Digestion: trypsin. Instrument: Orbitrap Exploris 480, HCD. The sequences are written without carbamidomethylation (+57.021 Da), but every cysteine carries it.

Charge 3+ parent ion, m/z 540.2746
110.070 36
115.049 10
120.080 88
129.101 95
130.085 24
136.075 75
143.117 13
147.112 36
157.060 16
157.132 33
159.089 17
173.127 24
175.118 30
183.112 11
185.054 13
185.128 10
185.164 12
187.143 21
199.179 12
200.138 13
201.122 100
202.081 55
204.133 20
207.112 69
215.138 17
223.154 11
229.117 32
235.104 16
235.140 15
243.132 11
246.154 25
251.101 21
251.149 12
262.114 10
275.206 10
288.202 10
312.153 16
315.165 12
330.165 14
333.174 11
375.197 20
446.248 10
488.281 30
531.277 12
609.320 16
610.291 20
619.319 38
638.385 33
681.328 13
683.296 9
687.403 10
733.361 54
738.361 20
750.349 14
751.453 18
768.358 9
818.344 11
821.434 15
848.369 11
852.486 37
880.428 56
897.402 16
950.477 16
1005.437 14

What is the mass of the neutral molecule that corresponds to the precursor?
A neutral mass of 1617.802 Da follows from (m/z − 1.00728) × 3.

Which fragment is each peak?
ion	m/z
imm H	110.070
y1-H2O	129.101
y1-NH3	130.085
imm Y	136.075
y1	147.112
y2	204.133
a2	223.154
b2	251.149
internal SLE-H2O	312.153
y3-H2O	315.165
internal SLE	330.165
y3	333.174
y5	609.320
b7	610.291
b8	681.328
y6	738.361
b9-H2O	750.349
b9	768.358

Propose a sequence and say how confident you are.
HISTGGGASLEYLEGK (confidence 99%)

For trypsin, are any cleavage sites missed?
It has none.

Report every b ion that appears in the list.
b2, b7, b8 and b9.